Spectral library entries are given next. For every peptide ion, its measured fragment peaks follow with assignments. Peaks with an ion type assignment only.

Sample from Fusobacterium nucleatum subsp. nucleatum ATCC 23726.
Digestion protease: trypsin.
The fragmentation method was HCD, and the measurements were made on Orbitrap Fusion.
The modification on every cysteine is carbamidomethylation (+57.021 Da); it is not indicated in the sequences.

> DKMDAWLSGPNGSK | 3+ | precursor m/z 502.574
129.102: 40 y1-H2O
130.086: 9 y1-NH3
147.113: 13 y1
159.092: 67 imm W
226.119: 17 b2-H2O
234.145: 6 y2
244.130: 8 b2
251.635: 10 y5++
258.145: 6 internal-LSG
269.125: 13 internal-GPN
291.167: 20 y3
318.113: 12 internal-MDA
357.160: 7 b3-H2O
375.171: 8 b3
405.210: 12 y4
485.237: 13 y5-NH3
490.198: 16 b4
504.192: 6 internal-MDAW
542.259: 7 y6-NH3
559.285: 39 y6
561.236: 22 b5
628.306: 11 y7-H2O
629.294: 9 y7-NH3
646.317: 100 y7
719.320: 11 a6
729.304: 7 b6-H2O
747.315: 22 b6
759.401: 14 y8
Confidence: near certain, 99%